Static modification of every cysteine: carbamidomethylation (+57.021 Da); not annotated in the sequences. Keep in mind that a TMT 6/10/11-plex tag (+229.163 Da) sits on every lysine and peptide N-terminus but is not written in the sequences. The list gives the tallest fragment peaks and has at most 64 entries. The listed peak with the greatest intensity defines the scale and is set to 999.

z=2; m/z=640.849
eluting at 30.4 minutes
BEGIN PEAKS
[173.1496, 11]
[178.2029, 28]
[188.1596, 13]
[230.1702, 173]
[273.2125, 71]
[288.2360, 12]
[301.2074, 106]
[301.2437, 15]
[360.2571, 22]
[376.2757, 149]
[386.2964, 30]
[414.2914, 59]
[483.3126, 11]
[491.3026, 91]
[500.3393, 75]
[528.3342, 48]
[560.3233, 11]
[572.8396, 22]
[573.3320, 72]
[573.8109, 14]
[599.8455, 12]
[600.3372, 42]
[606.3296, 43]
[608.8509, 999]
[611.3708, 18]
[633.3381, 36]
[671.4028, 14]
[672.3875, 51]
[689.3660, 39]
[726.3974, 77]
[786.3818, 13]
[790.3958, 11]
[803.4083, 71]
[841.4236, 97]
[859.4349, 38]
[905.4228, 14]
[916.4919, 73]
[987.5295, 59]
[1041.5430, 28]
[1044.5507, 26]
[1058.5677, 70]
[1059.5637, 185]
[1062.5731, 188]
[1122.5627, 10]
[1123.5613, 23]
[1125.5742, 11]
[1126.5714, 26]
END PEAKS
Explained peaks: y1 = 376.2757; y2 = 491.3026; y3 = 606.3296; b1 = 301.2074; b2 = 414.2914; b3 = 528.3342; b5 = 790.3958; b6 = 905.4228; y4-CH4SO = 689.3660; y5-CH4SO = 803.4083; y6-CH4SO = 916.4919; b4-CH4SO = 611.3708; b5-CH4SO = 726.3974; b6-CH4SO = 841.4236; a1 = 273.2125; a2 = 386.2964; a3 = 500.3393; precursor-CH4SO^2 = 608.8509; whole tag = 230.1702
Match: ALNM[+15.9949]DDK (99%)
Mods: oxidation on M4; Monoisotopic mass: 1279.6848 Da; Intensity explained: 68%; Backbone bonds with an ion: 6 of 6; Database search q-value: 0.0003; Protein: Deoxyribose-phosphate aldolase (Dera, Q91YP3); Protein positions: 86-92; Protein's organism: Mus musculus; Residues the ladder does not order: none

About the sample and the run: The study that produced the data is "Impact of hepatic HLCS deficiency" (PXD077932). Sample species: Mus musculus. Sample conditions: run type: fraction series; material: liver; genotype: Hlcs floxed; time: 24 h fasted; tmt mix: eGFP-injected control and iCre-injected Hlcs liver knockout; fraction: 14. Proteins were digested with trypsin. The fragmentation method was HCD, and the measurements were made on Orbitrap Fusion Lumos.